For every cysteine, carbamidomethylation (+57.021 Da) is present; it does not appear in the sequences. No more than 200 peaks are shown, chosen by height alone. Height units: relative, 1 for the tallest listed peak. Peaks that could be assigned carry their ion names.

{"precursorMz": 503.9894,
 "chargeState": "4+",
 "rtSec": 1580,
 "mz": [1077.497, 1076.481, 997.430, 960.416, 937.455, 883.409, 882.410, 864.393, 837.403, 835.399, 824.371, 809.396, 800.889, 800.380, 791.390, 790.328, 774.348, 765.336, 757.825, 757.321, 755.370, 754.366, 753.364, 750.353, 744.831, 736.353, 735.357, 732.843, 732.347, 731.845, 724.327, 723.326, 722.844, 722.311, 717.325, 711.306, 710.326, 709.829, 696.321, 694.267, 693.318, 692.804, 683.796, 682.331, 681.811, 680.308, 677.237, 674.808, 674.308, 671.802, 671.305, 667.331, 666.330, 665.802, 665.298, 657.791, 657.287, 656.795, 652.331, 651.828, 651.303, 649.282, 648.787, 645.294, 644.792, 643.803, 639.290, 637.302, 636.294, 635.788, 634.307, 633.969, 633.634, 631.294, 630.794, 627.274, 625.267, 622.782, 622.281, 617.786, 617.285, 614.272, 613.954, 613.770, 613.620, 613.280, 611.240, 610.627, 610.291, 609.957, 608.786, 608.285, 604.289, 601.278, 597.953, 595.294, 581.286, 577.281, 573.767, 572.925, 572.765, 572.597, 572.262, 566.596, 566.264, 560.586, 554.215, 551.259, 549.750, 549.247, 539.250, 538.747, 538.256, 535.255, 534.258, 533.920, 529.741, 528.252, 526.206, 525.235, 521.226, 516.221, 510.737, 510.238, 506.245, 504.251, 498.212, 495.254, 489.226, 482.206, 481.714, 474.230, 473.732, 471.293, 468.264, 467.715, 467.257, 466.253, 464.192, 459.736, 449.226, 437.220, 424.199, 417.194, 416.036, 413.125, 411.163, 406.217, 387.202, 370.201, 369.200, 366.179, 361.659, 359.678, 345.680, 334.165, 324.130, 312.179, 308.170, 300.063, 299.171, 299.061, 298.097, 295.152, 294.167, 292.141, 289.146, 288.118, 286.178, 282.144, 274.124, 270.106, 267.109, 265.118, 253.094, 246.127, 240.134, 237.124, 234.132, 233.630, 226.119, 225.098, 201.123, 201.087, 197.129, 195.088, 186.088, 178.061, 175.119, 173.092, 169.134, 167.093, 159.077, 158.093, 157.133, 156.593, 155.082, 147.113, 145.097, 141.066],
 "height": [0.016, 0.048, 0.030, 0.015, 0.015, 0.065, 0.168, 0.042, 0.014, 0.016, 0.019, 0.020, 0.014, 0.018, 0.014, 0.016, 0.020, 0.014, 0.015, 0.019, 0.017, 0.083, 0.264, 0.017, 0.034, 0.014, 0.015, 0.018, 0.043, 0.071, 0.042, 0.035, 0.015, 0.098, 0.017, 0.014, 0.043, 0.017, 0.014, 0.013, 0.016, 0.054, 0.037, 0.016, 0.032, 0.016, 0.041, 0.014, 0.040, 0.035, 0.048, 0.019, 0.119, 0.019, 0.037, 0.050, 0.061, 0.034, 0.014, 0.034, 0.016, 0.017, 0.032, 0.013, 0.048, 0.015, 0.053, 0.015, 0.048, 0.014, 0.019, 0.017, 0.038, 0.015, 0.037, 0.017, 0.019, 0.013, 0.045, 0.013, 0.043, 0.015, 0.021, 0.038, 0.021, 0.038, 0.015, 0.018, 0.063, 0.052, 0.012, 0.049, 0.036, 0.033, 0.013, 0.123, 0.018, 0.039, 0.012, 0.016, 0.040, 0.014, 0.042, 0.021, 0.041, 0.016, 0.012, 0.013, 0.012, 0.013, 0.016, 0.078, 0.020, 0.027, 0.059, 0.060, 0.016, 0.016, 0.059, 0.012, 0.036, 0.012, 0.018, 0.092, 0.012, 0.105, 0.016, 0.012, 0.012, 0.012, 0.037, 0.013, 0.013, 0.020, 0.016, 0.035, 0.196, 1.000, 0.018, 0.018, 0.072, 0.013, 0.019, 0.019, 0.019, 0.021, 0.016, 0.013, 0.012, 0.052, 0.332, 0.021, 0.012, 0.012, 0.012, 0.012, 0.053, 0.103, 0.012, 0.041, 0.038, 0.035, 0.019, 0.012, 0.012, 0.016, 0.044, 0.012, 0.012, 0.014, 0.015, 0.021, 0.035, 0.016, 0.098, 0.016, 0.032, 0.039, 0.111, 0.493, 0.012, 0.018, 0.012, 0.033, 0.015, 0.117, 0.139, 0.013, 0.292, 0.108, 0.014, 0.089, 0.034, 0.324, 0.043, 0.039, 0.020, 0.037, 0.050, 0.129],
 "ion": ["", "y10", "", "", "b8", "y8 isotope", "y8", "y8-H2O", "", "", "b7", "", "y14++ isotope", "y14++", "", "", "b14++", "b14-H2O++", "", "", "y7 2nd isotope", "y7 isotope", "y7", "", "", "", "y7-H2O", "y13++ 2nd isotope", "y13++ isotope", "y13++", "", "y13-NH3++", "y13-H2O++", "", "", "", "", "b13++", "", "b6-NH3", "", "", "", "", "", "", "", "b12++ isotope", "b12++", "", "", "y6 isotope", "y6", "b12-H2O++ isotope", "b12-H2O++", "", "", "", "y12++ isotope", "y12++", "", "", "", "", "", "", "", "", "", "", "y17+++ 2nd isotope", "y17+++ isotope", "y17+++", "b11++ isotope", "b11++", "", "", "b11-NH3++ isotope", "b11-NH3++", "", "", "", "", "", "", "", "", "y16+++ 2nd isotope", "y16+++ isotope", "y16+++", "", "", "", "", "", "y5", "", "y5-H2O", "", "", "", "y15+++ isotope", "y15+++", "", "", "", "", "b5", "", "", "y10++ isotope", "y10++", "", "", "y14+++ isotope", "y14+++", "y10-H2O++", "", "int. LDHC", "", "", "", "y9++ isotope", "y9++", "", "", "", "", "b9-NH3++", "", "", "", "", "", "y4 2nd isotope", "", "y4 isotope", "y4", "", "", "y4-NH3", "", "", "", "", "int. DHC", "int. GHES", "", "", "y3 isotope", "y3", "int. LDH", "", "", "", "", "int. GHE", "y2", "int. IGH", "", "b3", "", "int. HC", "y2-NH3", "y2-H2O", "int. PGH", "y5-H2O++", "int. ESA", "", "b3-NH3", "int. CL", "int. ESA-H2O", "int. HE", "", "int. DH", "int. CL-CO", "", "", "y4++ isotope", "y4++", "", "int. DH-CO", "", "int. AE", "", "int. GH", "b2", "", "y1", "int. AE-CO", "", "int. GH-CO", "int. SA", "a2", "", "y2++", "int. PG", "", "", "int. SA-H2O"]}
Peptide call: NALDHCLIGHESAEPGHR (near certain)
Calculated monoisotopic mass: 2011.9283 Da | Precursor error: +0.1 ppm | Intensity explained: 70% | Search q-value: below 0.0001 | Species: Paracoccus denitrificans | Order taken from the database: none

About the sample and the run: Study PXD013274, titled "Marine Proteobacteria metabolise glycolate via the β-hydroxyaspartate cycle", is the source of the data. Organism: Paracoccus denitrificans PD1222. The study asks how marine Proteobacteria assimilate glyoxylate derived from glycolate, and proposes the β-hydroxyaspartate cycle. The proteome of Paracoccus denitrificans grown on glycolate was compared with growth on succinate, with four replicate cultures per carbon source. Recorded for this sample: strain: PD1222; material: cells; time: mid-exponential phase; extract: SDS lysate, tryptic peptides (SP3). The sample was digested using trypsin. MS instrument: Q Exactive.